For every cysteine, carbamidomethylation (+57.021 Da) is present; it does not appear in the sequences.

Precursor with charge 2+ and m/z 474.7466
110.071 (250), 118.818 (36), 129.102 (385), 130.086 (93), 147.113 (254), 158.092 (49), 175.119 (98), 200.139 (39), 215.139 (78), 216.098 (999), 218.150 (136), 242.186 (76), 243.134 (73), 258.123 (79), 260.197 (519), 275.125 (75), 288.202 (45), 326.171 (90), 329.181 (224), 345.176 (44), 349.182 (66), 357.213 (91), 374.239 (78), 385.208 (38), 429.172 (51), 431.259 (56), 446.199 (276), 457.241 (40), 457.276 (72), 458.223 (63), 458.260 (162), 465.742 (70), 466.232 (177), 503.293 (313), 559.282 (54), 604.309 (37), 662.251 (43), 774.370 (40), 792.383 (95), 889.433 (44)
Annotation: y1-NH3 = 158.092 | y1 = 175.119 | internal LQS = 329.181 | b4-NH3 = 429.172 | b4 = 446.199 | parent-H2O^2+ = 465.742 | parent-NH3^2+ = 466.232 | y4 = 503.293 | b5 = 559.282 | b7 = 774.370 | y7 = 792.383
Leading candidate: RSSN[+0.9840]LQSR
Estimated confidence: 95%
Molecular formula: C36H65N15O15 | Calculated monoisotopic mass: 947.4785 Da | Error: +0.2 ppm | Protein: LIM domain-binding protein 3 (LDB3, O75112) | Position in protein: 266-273 | Species: Homo sapiens | Measured neutral mass: 947.479 Da

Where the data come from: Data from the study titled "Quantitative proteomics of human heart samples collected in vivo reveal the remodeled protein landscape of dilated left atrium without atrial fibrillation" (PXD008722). Species: Homo sapiens. The sample: material: right atrium biopsy; clinical group: mitral valve regurgitation; fraction: 6. The protease here was trypsin. The spectra come from Q Exactive, and fragmentation was by HCD.